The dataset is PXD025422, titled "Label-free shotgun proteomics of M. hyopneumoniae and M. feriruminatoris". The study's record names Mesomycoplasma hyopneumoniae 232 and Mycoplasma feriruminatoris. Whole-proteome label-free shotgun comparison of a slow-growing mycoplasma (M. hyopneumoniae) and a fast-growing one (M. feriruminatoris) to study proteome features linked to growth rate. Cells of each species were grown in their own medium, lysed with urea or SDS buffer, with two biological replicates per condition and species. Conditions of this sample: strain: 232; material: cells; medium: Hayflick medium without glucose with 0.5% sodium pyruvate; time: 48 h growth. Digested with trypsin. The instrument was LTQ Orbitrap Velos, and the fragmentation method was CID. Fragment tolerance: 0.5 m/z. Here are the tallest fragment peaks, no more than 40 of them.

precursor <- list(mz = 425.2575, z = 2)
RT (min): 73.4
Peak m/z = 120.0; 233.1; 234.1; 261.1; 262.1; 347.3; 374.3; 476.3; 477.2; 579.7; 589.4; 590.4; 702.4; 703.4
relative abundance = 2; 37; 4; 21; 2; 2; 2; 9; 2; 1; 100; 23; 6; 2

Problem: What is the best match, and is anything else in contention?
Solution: FLLESLK (confidence 99%)

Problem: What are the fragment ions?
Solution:
233.1 a2
261.1 b2
347.3 y3
374.3 b3
476.3 y4
477.2 y4 13C
589.4 y5
590.4 b5
702.4 y6
703.4 b6

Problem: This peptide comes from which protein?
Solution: DNA polymerase III subunit gamma/tau (dnaX, Q601S8, Mesomycoplasma hyopneumoniae), residues 32 to 38 (not unique: other genes encoding it, 1).

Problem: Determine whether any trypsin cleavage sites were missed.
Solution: Zero missed sites.